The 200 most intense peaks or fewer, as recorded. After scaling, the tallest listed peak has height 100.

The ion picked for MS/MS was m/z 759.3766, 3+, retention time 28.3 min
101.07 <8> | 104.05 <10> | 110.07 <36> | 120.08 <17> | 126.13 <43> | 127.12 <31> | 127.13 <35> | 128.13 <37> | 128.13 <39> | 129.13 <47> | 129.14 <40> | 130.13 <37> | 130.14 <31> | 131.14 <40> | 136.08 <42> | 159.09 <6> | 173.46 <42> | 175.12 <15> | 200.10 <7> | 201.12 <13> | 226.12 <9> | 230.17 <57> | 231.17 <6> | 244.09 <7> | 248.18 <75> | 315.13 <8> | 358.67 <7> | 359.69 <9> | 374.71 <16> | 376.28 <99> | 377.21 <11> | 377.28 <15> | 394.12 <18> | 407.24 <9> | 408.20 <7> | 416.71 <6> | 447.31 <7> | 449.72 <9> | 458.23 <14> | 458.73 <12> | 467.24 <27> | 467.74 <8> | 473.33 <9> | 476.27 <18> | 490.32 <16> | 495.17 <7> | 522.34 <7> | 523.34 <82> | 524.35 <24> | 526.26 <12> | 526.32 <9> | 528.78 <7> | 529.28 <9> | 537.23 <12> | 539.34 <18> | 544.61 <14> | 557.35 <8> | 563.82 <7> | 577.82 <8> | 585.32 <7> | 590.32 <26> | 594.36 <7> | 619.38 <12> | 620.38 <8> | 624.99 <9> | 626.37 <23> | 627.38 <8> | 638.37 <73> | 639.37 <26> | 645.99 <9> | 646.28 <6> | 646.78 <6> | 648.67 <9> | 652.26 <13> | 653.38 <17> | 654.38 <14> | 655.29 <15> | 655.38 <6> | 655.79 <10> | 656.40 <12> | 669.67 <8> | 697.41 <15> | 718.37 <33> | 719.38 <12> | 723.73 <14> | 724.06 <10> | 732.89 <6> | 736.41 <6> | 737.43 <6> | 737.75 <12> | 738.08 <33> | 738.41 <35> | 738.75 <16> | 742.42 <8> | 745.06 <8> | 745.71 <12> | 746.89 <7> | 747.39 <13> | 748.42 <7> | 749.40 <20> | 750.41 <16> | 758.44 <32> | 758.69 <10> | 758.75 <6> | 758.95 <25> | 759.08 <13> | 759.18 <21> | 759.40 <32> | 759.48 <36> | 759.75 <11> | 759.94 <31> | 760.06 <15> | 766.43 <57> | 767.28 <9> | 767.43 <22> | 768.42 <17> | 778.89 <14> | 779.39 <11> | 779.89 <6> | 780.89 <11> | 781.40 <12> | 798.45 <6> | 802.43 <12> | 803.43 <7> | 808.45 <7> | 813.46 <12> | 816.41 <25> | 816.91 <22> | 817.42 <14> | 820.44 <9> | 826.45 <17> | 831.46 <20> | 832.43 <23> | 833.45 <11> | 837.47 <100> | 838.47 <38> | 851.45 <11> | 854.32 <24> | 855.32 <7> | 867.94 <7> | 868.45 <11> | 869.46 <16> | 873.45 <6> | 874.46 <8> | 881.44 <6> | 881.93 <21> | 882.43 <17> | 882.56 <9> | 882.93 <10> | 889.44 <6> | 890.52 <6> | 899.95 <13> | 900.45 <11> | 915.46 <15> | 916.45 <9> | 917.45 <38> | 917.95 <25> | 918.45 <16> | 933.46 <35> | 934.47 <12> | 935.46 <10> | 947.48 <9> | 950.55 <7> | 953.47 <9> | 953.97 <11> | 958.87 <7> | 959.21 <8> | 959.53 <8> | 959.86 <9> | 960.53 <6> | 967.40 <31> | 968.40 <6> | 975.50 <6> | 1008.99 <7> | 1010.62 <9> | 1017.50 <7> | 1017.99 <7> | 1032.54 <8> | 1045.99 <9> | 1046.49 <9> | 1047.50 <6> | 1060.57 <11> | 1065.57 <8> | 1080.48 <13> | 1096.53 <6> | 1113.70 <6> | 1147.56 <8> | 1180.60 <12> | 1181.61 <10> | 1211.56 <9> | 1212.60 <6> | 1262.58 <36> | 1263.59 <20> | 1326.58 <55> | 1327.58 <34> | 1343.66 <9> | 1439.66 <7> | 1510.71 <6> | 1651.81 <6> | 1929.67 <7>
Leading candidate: [TMT6plex]-M[Oxidation]VNQNTYDDIAQDFK[TMT6plex]
Posterior probability: 0.99
PTMs: a TMT 6/10/11-plex tag on the N-terminus, oxidation on M1 and a TMT 6/10/11-plex tag on K15; Molecular formula: C93[13C]8H156N22[15N]2O33S; Calculated monoisotopic mass: 2275.1196 Da; Precursor mass error: -5.1 ppm; Intensity explained: 48%; Bonds covered: 14 of 14; Protein's organism: Homo sapiens; Residues whose order the peaks leave open: none
Peaks accounted for:
837.47  y(5)
376.28  y(1)
523.34  y(2)
638.37  y(3)
230.17  cleaved tag
766.43  y(4)
1326.58  b(9)
129.13  tag reporter
126.13  tag reporter
136.08  imm(Y)
131.14  tag reporter
129.14  tag reporter
128.13  tag reporter
838.47  y(5) M+1
130.13  tag reporter
128.13  tag reporter
1262.58  b(9)-CH4SO
127.13  tag reporter
933.46  b(6)
1327.58  b(9) M+1
718.37  b(4)
127.12  tag reporter
130.14  tag reporter
639.37  y(3) M+1
590.32  b(3)
524.35  y(2) M+1
832.43  b(5)
767.43  y(4) M+1
749.40  y(4)-NH3
1263.59  b(9)-CH4SO M+1
394.12  int. YDD
476.27  b(2)
120.08  imm(F)
768.42  b(5)-CH4SO
374.71  y(4)-H2O 2+
750.41  y(4)-NH3 M+1
869.46  b(6)-CH4SO
377.28  y(1) M+1
915.46  b(6)-H2O
719.38  b(4) M+1
1180.60  y(8)
934.47  b(6) M+1
377.21  b(1)
104.05  imm(M)
1181.61  y(8) M+1
526.32  b(3)-CH4SO
820.44  y(5)-NH3
1211.56  b(8)
916.45  b(6)-NH3
1343.66  y(9)
315.13  int. AQD
1147.56  b(8)-CH4SO
1065.57  y(7)
101.07  imm(Q)
950.55  y(6)
1439.66  b(10)
495.17  int. TYDD
748.42  y(4)-H2O
1096.53  b(7)
231.17  cleaved tag M+1
1510.71  b(11)

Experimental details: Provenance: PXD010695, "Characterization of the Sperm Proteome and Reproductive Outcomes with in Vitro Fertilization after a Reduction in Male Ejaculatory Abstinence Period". Source organism: Homo sapiens. Experimental condition: material: sperm from semen; clinical group: normal. Peptides were generated by digestion with trypsin. The instrument was Orbitrap Fusion, and the fragmentation method was HCD.